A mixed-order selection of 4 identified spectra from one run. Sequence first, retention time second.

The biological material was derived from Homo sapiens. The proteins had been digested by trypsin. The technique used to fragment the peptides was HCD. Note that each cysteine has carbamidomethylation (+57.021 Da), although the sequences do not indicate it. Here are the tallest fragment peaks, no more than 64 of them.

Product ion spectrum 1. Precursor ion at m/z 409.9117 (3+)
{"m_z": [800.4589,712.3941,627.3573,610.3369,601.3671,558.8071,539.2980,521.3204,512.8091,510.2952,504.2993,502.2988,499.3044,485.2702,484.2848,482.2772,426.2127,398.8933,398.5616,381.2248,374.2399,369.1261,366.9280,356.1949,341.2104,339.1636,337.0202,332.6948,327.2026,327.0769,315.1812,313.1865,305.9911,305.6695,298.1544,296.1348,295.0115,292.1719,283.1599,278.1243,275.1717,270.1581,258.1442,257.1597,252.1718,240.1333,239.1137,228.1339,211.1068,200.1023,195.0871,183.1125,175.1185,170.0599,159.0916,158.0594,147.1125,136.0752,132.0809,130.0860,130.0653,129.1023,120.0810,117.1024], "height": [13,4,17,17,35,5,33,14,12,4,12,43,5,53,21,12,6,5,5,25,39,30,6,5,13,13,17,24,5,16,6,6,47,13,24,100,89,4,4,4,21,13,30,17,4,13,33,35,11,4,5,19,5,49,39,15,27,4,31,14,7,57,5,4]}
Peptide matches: {"WKLAQVQVQK": "almost certain, 99%"}
Fragment annotation:
mz,ion
129.1023,y1-H2O
485.2702,y4-NH3
502.2988,y4
374.2399,y3
159.0916,Imm-W
601.3671,y5
258.1442,y2-NH3
147.1125,y1
298.1544,b2-NH3
484.2848,y4-H2O
275.1717,y2
627.3573,b5
610.3369,b5-NH3
257.1597,y2-H2O
130.0860,y1-NH3
521.3204,y9 2+
305.6695,b5-NH3 2+
800.4589,y7
512.8091,y9-NH3 2+
482.2772,b4-NH3
315.1812,b2
313.1865,internal LAQ
356.1949,internal QVQ
327.2026,internal VQV
499.3044,b4
712.3941,y6-NH3
RT (min): 34.3

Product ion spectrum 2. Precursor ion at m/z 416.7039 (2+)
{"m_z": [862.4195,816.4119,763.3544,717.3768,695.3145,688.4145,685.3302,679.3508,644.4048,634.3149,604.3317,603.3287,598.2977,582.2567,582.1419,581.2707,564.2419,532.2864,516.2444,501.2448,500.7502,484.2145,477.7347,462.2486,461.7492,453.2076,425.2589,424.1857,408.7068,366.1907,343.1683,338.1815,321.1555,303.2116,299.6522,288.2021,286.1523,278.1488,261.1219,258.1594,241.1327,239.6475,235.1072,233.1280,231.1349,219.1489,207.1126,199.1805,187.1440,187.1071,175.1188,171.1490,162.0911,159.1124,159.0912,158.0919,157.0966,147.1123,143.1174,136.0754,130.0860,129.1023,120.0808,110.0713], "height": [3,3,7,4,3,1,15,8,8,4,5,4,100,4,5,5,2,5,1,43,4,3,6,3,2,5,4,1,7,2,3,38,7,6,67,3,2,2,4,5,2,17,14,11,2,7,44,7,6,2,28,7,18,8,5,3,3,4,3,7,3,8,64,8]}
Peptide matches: {"FSPYYR": "almost certain, 99%"}
Fragment annotation:
mz,ion
598.2977,y4
299.6522,y4 2+
120.0808,Imm-F
207.1126,a2
501.2448,y3
338.1815,y2
175.1188,y1
685.3302,y5
235.1072,b2
233.1280,internal PY-CO
321.1555,y2-NH3
136.0754,Imm-Y
581.2707,y4-NH3
261.1219,internal PY
158.0919,y1-NH3
343.1683,y5 2+
484.2145,y3-NH3
424.1857,internal PYY
RT (min): 30.0

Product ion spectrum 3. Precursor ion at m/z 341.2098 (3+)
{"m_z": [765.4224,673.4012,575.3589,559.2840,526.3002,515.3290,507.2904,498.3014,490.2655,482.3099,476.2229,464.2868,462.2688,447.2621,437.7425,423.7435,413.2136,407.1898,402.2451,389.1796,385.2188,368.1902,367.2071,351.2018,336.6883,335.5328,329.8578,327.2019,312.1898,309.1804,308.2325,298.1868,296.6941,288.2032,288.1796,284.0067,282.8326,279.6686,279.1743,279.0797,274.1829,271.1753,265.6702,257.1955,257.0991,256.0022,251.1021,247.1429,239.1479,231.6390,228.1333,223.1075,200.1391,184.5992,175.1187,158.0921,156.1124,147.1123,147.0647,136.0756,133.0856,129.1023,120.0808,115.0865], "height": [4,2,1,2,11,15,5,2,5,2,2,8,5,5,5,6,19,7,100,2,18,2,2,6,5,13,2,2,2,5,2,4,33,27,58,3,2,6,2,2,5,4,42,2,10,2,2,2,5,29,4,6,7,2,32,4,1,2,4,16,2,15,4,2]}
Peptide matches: {"KKSYLNIR": "almost certain, 99%"}
Fragment annotation:
mz,ion
402.2451,y3
175.1187,y1
288.2032,y2
385.2188,y3-NH3
136.0756,Imm-Y
129.1023,b2 2+
515.3290,y4
335.5328,prec-NH3 3+
200.1391,internal LN-CO
223.1075,internal SY-CO
507.2904,b4
490.2655,b4-NH3
447.2621,y7 2+
158.0921,y1-NH3
765.4224,y6
228.1333,internal LN
271.1753,y2-NH3
251.1021,internal SY
257.1955,b2
498.3014,y4-NH3
327.2019,b3-NH3
RT (min): 26.8

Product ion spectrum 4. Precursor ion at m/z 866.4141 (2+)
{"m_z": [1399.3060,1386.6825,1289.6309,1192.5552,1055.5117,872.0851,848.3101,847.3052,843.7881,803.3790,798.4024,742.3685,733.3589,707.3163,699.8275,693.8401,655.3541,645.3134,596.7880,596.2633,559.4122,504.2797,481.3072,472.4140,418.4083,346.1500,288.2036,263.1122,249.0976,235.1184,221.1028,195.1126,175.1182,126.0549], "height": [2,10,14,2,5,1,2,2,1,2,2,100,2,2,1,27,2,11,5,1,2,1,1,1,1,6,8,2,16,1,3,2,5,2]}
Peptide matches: {"(pyro)-QHPPPHQEFFSELR": "almost certain, 99%"}
Fragment annotation:
mz,ion
742.3685,y12 2+
693.8401,y11 2+
249.0976,b2
1289.6309,y10
645.3134,y10 2+
1386.6825,y11
288.2036,y2
346.1500,b3
175.1182,y1
596.7880,y9 2+
1055.5117,y8
221.1028,a2
1192.5552,y9
733.3589,y12-H2O 2+
195.1126,internal PP
798.4024,y6
504.2797,y4
235.1184,internal HP
RT (min): 38.6